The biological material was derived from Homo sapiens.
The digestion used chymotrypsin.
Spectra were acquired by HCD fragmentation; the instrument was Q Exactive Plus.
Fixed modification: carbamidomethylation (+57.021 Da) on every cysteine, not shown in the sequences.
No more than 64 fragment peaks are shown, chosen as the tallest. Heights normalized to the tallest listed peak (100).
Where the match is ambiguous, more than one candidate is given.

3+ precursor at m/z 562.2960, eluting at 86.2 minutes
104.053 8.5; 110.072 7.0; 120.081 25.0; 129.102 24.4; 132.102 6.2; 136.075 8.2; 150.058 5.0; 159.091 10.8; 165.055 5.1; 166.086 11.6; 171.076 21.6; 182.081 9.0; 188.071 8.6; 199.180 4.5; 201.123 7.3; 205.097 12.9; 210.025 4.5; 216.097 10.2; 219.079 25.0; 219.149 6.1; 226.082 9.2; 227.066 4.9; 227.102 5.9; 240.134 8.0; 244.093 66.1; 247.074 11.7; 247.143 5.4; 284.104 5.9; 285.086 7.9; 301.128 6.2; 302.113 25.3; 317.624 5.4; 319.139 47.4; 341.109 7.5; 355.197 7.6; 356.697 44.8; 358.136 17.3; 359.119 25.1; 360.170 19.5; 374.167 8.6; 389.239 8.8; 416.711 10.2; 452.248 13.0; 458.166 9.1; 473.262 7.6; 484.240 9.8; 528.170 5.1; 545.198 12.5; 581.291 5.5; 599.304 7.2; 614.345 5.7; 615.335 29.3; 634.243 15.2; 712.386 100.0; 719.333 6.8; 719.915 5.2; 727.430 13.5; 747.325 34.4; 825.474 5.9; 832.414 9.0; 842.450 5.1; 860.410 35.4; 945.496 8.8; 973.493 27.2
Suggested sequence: DMACRIILPPEKEL, 99%
Molecular formula: C73H125N19O22S2 | Monoisotopic mass: 1683.8688 Da | Error: -1.6 ppm | Share of listed intensity explained: 45% | Observed mass: 1683.866 Da | Order not shown by the fragments: D1-M2, A3-R5, P10-E11, K12-E13
Peak identities: 104.053 imm. M | 132.102 y1 | 219.079 a2 | 247.074 b2 | 317.624 b5^2+ | 355.197 internal-PEK | 356.697 y6^2+ | 374.167 b6^2+ | 389.239 y3 | 452.248 internal-PPEK | 484.240 internal-PEKE | 581.291 internal-PPEKE | 615.335 y5 | 634.243 b5 | 712.386 y6 | 719.333 a6 | 747.325 b6 | 825.474 y7 | 832.414 a7 | 860.410 b7 | 945.496 a8 | 973.493 b8